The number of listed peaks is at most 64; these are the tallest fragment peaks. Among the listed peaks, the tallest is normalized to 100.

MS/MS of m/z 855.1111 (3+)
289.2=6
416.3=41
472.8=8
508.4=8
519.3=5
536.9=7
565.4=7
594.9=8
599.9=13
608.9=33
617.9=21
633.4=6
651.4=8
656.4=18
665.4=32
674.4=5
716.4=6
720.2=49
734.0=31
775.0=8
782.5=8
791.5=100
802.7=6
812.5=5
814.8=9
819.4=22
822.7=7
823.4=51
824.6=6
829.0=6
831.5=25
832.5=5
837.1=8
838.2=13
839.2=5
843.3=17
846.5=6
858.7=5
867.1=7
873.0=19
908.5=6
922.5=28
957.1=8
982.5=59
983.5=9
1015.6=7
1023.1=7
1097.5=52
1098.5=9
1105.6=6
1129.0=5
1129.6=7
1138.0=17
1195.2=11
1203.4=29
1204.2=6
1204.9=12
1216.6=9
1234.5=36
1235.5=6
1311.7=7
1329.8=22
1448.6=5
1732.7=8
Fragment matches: y2 at 289.2 | b3++ at 416.3 | b5++ at 508.4 | y4 at 519.3 | b6++ at 536.9 | b7++ at 565.4 | b8-H2O++ at 599.9 | b8++ at 608.9 | y10++ at 617.9 | y5 at 633.4 | b9-H2O++ at 656.4 | b9++ at 665.4 | y11++ at 674.4 | b2 at 716.4 | y6 at 720.2 | b10++ at 734.0 | y14++ at 775.0 | b11-H2O++ at 782.5 | b11++ at 791.5 | y7 at 819.4 | b3 at 831.5 | b3 iso1 at 832.5 | y16++ at 867.1 | b12++ at 873.0 | b13++ at 922.5 | b14-H2O++ at 957.1 | y8 at 982.5 | y8 iso1 at 983.5 | b5 at 1015.6 | b15++ at 1023.1 | y9 at 1097.5 | y9 iso1 at 1098.5 | b17-H2O++ at 1129.0 | b7 at 1129.6 | b17++ at 1138.0 | b18++ at 1195.2 | b8 at 1216.6 | y10 at 1234.5 | y10 iso1 at 1235.5 | b9-H2O at 1311.7 | b9 at 1329.8 | y16 at 1732.7
Best candidate: [+229.1629]-K[+229.1629]EDLAGGSLHDYVSNTENR
ID confidence: 0.99
Elemental formula: C103[13C]8H177N29[15N]2O38
Calculated monoisotopic mass: 2562.3080 Da
Error: +1.4 ppm
Explained intensity: 77%
Bond coverage: 15 of 18
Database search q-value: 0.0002
Taxon: Homo sapiens
Precursor neutral mass: 2562.311 Da

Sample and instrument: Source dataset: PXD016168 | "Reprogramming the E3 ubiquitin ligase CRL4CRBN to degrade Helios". Source species: Homo sapiens. Enzyme: trypsin. Mass spectrometer: Orbitrap Fusion Lumos. Fragmentation method: CID. Fragment masses are of low resolution, good to about 0.5 m/z.